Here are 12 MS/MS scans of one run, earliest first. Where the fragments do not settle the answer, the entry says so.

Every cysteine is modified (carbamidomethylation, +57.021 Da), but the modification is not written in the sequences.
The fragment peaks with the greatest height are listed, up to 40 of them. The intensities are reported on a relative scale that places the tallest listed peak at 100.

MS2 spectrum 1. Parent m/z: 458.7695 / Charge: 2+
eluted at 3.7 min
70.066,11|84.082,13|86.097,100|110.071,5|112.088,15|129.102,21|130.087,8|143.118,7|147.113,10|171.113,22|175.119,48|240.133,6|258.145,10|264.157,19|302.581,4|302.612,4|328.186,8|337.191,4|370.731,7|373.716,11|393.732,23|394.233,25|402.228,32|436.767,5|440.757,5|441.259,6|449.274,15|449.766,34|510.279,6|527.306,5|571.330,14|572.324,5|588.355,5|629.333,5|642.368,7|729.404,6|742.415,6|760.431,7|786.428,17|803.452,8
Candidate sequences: {"IGSAGTVRR": "85%", "something else": "15%"}
Ion assignments: 175.119 y1 | 588.355 y5 | 373.716 y7^2 | 803.452 y8 | 402.228 y8^2 | 171.113 b2 | 258.145 b3 | 742.415 b8 | 571.330 y5-NH3 | 642.368 y6-NH3 | 729.404 y7-NH3 | 786.428 y8-NH3 | 240.133 b3-H2O | 143.118 a2 | 449.766 parent-H2O^2 | 86.097 immonium L/I | 112.088 immonium R-NH3

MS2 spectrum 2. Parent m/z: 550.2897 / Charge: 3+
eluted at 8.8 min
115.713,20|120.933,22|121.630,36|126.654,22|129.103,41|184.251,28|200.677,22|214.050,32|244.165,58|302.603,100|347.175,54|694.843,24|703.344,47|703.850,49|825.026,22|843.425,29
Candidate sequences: {"RIDGHNIAEAGRDPK": "60%", "something else": "40%"}
Ion assignments: 244.165 y2 | 843.425 y8 | 347.175 b6^2 | 703.344 b13^2 | 129.103 y1-H2O | 694.843 b13-NH3^2 | 703.850 b13^2 13C

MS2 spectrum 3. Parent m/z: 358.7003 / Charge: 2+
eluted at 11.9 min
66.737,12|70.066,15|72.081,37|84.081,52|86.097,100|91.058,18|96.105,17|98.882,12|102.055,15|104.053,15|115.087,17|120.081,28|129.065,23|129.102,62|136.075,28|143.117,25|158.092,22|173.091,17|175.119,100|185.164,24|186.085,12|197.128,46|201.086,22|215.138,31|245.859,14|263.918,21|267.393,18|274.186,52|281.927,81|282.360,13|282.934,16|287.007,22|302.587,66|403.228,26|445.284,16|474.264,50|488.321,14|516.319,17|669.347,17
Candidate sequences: none found

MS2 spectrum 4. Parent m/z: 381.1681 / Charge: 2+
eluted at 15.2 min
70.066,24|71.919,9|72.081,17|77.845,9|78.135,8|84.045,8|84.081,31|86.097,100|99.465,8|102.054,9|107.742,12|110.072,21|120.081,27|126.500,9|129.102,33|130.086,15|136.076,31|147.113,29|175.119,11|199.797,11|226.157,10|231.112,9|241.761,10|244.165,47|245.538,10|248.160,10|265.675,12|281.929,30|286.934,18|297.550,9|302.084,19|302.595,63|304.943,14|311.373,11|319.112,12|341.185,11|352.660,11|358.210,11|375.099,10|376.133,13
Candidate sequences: unknown

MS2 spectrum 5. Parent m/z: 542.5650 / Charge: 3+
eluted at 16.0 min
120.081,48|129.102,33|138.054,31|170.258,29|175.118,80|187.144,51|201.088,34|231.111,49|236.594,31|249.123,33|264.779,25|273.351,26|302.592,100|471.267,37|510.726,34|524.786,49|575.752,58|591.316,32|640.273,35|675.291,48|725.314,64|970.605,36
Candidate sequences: {"EFAEEGTHSYQGDR": "80%", "something else": "20%"}
Ion assignments: 175.118 y1 | 725.314 y6 | 510.726 y9^2 | 675.291 y12^2 | 640.273 b11^2 | 249.123 a2 | 120.081 immonium F

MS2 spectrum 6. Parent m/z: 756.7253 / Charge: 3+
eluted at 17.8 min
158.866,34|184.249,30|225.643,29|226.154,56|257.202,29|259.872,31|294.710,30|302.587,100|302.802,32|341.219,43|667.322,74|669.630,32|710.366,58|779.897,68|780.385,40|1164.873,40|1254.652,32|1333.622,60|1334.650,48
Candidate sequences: not identified

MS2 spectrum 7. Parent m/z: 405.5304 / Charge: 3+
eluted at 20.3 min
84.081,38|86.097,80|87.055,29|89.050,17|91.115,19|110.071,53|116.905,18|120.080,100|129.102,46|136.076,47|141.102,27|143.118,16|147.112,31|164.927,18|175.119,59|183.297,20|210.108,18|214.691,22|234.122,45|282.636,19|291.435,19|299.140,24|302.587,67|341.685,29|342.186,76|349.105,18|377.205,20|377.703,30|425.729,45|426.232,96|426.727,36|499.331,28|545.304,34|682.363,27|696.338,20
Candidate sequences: not identified

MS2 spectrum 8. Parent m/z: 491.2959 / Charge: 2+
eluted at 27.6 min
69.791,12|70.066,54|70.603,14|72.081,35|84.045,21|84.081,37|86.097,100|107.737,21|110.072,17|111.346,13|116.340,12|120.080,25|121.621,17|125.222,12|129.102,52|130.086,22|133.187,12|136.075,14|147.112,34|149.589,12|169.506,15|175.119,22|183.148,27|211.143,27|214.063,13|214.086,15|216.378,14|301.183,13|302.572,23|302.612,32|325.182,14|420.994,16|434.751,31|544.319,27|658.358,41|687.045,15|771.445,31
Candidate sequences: {"IPLNAAVQR": "90%"}
Ion assignments: 175.119 y1 | 544.319 y5 | 658.358 y6 | 771.445 y7 | 434.751 y8^2 | 211.143 b2 | 183.148 a2 | 70.066 immonium P | 72.081 immonium V | 84.045 immonium Q-NH3 | 86.097 immonium L/I

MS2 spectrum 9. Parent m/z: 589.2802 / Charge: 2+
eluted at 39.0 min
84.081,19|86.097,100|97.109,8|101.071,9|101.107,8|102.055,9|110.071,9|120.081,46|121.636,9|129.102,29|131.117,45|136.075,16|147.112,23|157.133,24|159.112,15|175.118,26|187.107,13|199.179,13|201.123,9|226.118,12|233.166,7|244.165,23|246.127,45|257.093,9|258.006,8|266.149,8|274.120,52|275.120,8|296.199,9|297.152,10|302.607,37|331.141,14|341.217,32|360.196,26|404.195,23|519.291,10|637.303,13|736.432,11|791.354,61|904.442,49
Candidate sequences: no reliable match

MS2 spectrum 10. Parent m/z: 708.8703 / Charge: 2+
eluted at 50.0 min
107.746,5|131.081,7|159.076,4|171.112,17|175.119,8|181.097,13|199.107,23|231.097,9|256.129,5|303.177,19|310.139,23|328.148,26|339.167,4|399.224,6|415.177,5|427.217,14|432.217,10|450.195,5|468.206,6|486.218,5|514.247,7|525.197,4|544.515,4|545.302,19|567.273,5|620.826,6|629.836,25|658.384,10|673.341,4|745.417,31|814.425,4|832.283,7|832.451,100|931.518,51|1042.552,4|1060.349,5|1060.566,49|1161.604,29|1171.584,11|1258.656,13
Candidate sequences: {"LNEERRMIAER": "30%", "something else": "70%"}
Ion assignments: 175.119 y1 | 931.518 y7 | 1060.566 y8 | 486.218 b4 | 1042.552 b8 | 339.167 b3-H2O | 468.206 b4-H2O

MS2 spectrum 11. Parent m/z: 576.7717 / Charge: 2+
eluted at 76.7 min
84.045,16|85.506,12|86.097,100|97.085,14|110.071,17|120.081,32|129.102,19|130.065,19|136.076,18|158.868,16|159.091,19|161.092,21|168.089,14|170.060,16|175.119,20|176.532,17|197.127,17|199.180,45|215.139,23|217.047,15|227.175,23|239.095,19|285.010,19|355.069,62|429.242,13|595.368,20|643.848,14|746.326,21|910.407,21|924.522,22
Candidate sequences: none found

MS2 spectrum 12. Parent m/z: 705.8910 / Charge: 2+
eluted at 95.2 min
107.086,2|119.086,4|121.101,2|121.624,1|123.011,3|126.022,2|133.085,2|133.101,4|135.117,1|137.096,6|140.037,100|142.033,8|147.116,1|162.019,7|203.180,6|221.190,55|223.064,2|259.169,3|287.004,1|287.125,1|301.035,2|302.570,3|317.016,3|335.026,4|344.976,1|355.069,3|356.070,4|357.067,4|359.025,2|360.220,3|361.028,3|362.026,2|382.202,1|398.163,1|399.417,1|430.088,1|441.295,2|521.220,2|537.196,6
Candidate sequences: {"SVWGPKGPELAAAK": "55%", "something else": "45%"}
Ion assignments: 360.220 y4

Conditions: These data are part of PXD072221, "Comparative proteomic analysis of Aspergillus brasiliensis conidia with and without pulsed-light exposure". The analysed material came from Aspergillus brasiliensis CBS 101740. Sample details: strain: CBS 101740; material: conidia; treatment: untreated control; dose: 0 J/cm2. Protein digestion was performed with trypsin. For these measurements the instrument was Q Exactive HF.